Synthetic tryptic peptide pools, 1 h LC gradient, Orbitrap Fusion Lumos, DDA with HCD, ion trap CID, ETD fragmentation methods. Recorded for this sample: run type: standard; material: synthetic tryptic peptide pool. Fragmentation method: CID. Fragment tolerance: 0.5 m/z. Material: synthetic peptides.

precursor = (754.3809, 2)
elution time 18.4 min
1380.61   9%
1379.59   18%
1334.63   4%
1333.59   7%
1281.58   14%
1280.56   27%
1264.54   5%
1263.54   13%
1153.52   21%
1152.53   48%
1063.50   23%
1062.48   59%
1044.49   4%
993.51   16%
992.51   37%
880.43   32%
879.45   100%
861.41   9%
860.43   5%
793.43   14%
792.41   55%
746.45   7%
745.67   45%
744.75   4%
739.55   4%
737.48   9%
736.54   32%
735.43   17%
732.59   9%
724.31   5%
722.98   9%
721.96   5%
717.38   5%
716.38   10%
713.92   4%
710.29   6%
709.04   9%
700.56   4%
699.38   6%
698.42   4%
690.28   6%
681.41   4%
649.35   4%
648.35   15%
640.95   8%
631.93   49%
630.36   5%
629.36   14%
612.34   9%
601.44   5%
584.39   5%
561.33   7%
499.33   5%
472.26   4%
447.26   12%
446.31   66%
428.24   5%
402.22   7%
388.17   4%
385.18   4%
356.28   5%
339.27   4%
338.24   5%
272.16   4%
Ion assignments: y4 446.31, y5 +D 561.33, y6 +S 648.35, y7 +S 735.43, y8 +G 792.41, y9 +S 879.45, y10 +L 992.51, y11 +C[Carbamidomethyl] 1152.53, y12 +Q 1280.56, y12++ 640.95, y13 +V 1379.59, y13++ 690.28, b3 +KVQ 356.28, b5 +C[Carbamidomethyl]L 629.36, b6 +S 716.38, b8 +GS 860.43, b10 +SD 1062.48, b13 +GTI 1333.59, y4-H2O 428.24, y9-H2O 861.41, y12-NH3 1263.54, y12-H2O++ 631.93, b3-H2O 338.24, b4-NH3 499.33, b5-NH3 612.34, b6-H2O 698.42, b6-NH3 699.38, b10-H2O 1044.49, a5 601.44, parent-H2O++ 745.67, y4 isotope 447.26, y6 isotope 649.35, y8 isotope 793.43, y9 isotope 880.43, y10 isotope 993.51, b10 isotope 1063.50, y11 isotope 1153.52, y12-NH3 isotope 1264.54, y12 isotope 1281.58, b13 isotope 1334.63, y13 isotope 1380.61
ID: KVQC[Carbamidomethyl]LSGSSDGTIR
Chance of being right: 99%
Close rivals: none found
Formula: C60H106N20O23S; Calculated mass: 1506.7460 Da; Error: +0.8 ppm; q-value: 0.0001; Observed mass: 1506.747 Da; Order not shown by the fragments: G11-I13